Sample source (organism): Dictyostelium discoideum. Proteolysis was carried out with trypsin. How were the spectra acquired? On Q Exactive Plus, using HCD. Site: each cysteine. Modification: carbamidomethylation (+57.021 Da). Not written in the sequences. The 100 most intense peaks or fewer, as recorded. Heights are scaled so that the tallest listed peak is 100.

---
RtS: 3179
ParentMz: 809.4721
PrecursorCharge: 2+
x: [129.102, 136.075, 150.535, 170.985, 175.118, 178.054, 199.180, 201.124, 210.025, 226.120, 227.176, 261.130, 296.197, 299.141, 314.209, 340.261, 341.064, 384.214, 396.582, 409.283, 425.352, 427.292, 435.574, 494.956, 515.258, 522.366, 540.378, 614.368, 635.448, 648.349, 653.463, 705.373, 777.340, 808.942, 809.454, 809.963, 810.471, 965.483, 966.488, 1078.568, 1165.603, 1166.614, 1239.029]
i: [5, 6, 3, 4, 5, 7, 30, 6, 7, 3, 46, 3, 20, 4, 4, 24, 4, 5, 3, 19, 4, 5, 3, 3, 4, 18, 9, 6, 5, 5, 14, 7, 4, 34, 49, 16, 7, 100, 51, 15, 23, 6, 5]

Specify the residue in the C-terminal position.
Arginine, i.e. R.

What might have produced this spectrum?
LLLLSLPYGPTFQR
Confidence: 99%
Alternative assignments: none close

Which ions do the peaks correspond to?
175.118 (y1 +R) | 648.349 (y5) | 705.373 (y6 +G) | 965.483 (y8 +PY) | 1078.568 (y9 +L) | 1165.603 (y10 +S) | 227.176 (b2 +LL) | 340.261 (b3 +L) | 540.378 (b5 +LS) | 653.463 (b6 +L) | 522.366 (b5-18) | 635.448 (b6-18) | 199.180 (a2) | 201.124 (internal LS) | 296.197 (internal LLS-18) | 314.209 (internal LLS) | 427.292 (internal LLLS) | 136.075 (immonium Y) | 966.488 (y8 iso1) | 1166.614 (y10 iso1)

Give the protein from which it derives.
Probable polyketide synthase 16 (pks16, Q869W9), residues 1085 to 1098; number of other genes with the same peptide: 1.